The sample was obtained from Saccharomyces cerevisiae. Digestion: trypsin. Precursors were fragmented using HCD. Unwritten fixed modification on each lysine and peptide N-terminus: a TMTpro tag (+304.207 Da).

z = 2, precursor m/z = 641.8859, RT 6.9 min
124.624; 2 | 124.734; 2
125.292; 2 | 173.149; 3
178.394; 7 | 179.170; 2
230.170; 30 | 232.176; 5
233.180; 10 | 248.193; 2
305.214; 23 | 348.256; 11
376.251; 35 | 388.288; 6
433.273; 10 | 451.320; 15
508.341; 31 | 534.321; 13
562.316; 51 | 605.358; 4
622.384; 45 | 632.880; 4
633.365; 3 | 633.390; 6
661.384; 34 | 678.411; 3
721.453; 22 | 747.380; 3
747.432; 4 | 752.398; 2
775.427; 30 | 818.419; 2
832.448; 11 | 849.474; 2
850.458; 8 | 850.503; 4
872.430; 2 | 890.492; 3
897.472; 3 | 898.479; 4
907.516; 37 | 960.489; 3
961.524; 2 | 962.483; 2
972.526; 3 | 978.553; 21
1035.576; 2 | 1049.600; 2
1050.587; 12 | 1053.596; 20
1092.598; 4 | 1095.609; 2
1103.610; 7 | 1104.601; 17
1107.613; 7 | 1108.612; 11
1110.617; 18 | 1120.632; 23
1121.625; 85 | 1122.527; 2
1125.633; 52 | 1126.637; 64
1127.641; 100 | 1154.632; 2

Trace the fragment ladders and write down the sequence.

A neutral mass of 1281.757 Da follows from the precursor at m/z 641.8859 with charge 2+.

Take water plus a proton (19.018) as the start and read the y series from the C-terminus:
y1 451.320: +432.302 = K(+304.21)
y2 508.341: +57.021 = G
y3 622.384: +114.043 = N
y4 721.453: +99.069 = V
y5 850.503: +129.050 = E
y6 907.516: +57.013 = G
Step from the final y ion to the whole peptide (MH+): 375.25 = A with the terminal +304.21

b ions, from the N-terminus, starting at a proton (1.007):
b1 376.251: +375.244 = A with the terminal +304.21
b2 433.273: +57.022 = G
b3 562.316: +129.043 = E
b4 661.384: +99.068 = V
b5 775.427: +114.043 = N
b6 832.448: +57.021 = G
Last b ion to whole peptide (MH+, less water): 432.31 = K(+304.21)

Record: peptide AGEVNGK, matched; mass 1281.754 Da, calculated.

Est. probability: 0.99
Peak annotations: 305.214 = cleaved tag; 348.256 = a1; 376.251 = b1; 433.273 = b2; 451.320 = y1; 508.341 = y2; 534.321 = a3; 562.316 = b3; 605.358 = y3-NH3; 622.384 = y3; 632.880 = parent-H2O++; 633.365 = parent-NH3++; 633.390 = a4; 661.384 = b4; 721.453 = y4; 747.432 = a5; 775.427 = b5; 832.448 = b6; 850.503 = y5; 890.492 = y6-NH3; 907.516 = y6